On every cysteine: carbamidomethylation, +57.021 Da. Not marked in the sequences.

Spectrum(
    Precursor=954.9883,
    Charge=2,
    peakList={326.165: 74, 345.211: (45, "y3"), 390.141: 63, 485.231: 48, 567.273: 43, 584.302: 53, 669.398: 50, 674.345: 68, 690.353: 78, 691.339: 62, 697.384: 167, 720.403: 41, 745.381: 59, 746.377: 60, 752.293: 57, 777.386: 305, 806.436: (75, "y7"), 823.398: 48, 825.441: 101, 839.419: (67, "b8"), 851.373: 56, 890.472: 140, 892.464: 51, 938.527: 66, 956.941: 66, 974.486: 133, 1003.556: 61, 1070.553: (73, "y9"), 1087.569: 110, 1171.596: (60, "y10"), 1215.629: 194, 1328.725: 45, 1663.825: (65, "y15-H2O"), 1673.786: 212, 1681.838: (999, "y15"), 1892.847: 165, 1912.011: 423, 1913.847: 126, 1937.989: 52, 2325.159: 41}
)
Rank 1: NIPVEGQTTYSINFTPK
Confidence: 0.90
Other contenders: none
Modified residues: none
Formula: C86H133N21O28
Mass error: -0.4 ppm
Backbone bonds with an ion: 5 of 16
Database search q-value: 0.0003
Protein: Stabilizer of axonemal microtubules 1 (Saxo1, B1AXP3)
Precursor neutral mass: 1907.962 Da
Residues whose order the peaks leave open: N1-I2, P3-Q7, T9-Y10, S11-F14, T15-K17

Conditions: This one is from Mus musculus. Sperm lysed in 8 M urea with protease inhibitors, sonicated, BCA-quantified, trypsin-digested, TMT-labelled; UPLC coupled to timsTOF Pro; MaxQuant search against UniProt mouse. Recorded for this sample: material: sperm from caudal epididymis; time: 8 weeks old; multiplexed genotypes: Tmem232 knockout and wild type. Digest: trypsin. Measured on timsTOF Pro. These are deconvoluted peaks, so an ion of higher charge, the precursor included, can appear at its 1+ m/z.